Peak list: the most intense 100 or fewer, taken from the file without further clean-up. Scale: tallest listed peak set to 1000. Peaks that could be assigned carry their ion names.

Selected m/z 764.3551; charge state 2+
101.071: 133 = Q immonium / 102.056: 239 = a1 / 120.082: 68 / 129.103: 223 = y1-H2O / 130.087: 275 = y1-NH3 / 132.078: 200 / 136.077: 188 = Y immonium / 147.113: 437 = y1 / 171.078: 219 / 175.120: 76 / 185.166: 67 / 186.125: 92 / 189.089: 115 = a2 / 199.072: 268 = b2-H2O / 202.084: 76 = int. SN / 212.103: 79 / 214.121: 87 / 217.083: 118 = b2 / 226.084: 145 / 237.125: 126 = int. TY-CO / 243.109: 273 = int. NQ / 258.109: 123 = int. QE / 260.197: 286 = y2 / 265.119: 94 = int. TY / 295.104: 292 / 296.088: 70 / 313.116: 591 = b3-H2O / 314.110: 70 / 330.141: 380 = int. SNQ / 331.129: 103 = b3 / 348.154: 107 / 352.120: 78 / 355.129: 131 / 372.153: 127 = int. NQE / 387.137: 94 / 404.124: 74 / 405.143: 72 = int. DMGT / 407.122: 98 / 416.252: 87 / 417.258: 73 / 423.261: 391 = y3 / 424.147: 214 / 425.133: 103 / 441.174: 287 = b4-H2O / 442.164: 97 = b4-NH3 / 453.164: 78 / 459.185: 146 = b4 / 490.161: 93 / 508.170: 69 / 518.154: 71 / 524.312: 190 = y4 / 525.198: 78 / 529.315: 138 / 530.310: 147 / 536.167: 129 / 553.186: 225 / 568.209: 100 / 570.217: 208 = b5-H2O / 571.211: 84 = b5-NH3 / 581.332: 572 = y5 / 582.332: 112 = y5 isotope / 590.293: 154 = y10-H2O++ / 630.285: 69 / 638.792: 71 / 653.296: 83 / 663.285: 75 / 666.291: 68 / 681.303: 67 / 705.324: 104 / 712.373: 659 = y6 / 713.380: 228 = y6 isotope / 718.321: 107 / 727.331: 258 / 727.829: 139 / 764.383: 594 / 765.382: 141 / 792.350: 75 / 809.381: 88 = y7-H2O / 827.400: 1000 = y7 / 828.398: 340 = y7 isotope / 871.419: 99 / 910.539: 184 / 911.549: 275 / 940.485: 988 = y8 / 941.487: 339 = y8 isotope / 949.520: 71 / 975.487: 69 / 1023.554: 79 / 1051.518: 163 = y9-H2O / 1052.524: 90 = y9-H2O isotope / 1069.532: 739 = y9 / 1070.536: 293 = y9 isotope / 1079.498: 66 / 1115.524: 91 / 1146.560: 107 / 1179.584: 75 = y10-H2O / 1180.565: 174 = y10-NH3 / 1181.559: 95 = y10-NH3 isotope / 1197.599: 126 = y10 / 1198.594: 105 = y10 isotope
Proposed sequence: ESNQELDMGTYIK
ID confidence: very high, 99%
Calculated mass: 1526.6923 Da; Precursor error: +2.2 ppm; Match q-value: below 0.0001; From protein: Mitochondrial inner membrane i-AAA protease supercomplex subunit MGR3 (MGR3, Q04472); Location: 378-390; Organism: Saccharomyces cerevisiae; Measured neutral mass: 1526.696 Da; Residues the ladder does not order: E1-S2

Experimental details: The sample was sourced from Saccharomyces cerevisiae. Sample conditions: material: mitochondria; genotype: wild type; method: Orbitrap Exploris 480, DDA positive mode. The peptides come from proteins digested with trypsin. Fragmentation technique: HCD.